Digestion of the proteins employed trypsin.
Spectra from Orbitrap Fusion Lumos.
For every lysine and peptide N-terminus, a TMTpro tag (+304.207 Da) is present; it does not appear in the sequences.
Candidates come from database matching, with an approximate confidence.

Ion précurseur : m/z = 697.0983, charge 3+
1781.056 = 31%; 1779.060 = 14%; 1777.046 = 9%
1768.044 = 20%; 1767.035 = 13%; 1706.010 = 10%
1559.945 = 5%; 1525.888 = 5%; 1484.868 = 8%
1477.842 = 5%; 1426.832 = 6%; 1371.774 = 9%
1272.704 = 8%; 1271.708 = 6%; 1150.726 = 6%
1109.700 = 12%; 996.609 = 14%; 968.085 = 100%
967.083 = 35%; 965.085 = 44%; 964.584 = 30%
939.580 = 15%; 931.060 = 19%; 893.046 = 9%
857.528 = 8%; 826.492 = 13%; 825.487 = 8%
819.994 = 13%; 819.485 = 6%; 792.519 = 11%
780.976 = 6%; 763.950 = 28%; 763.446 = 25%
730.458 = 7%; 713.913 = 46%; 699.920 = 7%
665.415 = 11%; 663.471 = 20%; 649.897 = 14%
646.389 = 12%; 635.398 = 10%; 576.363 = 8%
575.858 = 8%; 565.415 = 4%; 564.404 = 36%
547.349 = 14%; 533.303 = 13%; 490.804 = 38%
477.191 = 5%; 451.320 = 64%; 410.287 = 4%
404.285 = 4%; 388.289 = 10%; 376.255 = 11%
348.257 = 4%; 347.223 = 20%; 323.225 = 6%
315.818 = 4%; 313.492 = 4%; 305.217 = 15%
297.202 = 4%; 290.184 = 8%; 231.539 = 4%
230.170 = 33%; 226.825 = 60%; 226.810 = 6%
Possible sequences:
- AGKDLGFEVIK (firm)
PTMs: only the fixed ones | Chemical formula: C78[13C]21H164N16[15N]6O25 | Cleavages seen: 8 of 10 | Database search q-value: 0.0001 | Observed mass: 2088.273 Da | Residues whose order the peaks leave open: G2-D4
Peak assignments: cleaved tag 305.217, a1+ 348.257, b1+ 376.255, y1+ 451.320, b4++ 490.804, b5++ 547.349, y2+ 564.404, b6++ 575.858, b6++ iso1 576.363, y3+ 663.471, b8++ 713.913, b9++ 763.446, b9++ iso1 763.950, y4+ 792.519, b10++ 819.994, y10++ 857.528, y5+ 939.580, y6+ 996.609, y7+ 1109.700, b6+ 1150.726, b8+ 1426.832, b9+ 1525.888